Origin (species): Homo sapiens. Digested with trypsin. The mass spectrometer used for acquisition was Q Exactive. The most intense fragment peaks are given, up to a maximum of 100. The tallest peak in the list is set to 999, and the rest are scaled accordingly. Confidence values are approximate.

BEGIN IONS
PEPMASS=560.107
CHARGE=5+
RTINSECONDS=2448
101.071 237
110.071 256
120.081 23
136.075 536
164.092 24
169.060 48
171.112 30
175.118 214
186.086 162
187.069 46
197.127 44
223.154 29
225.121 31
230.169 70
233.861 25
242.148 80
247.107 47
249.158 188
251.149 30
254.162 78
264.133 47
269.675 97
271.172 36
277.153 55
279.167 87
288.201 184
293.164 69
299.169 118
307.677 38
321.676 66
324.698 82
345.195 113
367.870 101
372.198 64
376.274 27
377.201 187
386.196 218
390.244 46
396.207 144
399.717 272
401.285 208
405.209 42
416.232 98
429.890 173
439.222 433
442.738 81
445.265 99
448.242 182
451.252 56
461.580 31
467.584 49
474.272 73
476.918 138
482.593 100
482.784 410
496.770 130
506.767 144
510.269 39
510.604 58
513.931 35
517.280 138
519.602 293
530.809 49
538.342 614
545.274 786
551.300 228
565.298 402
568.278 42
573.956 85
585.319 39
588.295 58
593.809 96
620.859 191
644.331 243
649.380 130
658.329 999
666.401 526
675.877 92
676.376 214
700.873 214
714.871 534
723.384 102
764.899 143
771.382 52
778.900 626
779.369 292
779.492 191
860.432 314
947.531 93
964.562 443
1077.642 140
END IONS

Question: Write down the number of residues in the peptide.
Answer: 22 amino acid residues.

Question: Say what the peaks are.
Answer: 175.118 [y1 +R], 288.201 [y2 +L], 401.285 [y3 +I], 538.342 [y4 +H], 269.675 [y4²⁺], 666.401 [y5 +Q], 390.244 [y6²⁺ +I], 964.562 [y8 +GQ], 482.784 [y8²⁺], 1077.642 [y9 +L], 620.859 [y10²⁺ +Y], 451.252 [y19⁵⁺], 345.195 [b1 +(+229.16)-D], 416.232 [b2 +A], 545.274 [b3 +E], 399.717 [b5²⁺ +PR], 448.242 [b6²⁺ +P], 496.770 [b7²⁺ +P], 565.298 [b8²⁺ +H], 377.201 [b8³⁺], 593.809 [b9²⁺ +G], 396.207 [b9³⁺], 658.329 [b10²⁺ +E], 439.222 [b10³⁺], 714.871 [b11²⁺ +L], 476.918 [b11³⁺], 778.900 [b12²⁺ +Q], 519.602 [b12³⁺], 860.432 [b13²⁺ +Y], 573.956 [b13³⁺], 271.172 [y2-NH3], 649.380 [y5-NH3], 947.531 [y8-NH3], 474.272 [y8-NH3²⁺], 530.809 [y9-NH3²⁺], 676.376 [y11-NH3²⁺], 517.280 [a3], 169.060 [internal GE-H2O], 171.112 [internal LG], 186.086 [internal GQ], 187.069 [internal GE], 223.154 [internal HI-CO], 242.148 [internal LQ], 249.158 [internal YL-CO], 251.149 [internal HI], 254.162 [internal PR], 277.153 [internal YL], 299.169 [internal LGQ], 405.209 [internal LQY], 585.319 [internal PRPPH], 101.071 [immonium Q], 110.071 [immonium H], 136.075 [immonium Y], 230.169 [intact tag]

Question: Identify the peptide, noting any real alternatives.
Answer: (+229.16)-DAEPRPPHGELQYLGQIQHILR
Estimated probability: 0.99
Lower-ranked matches: none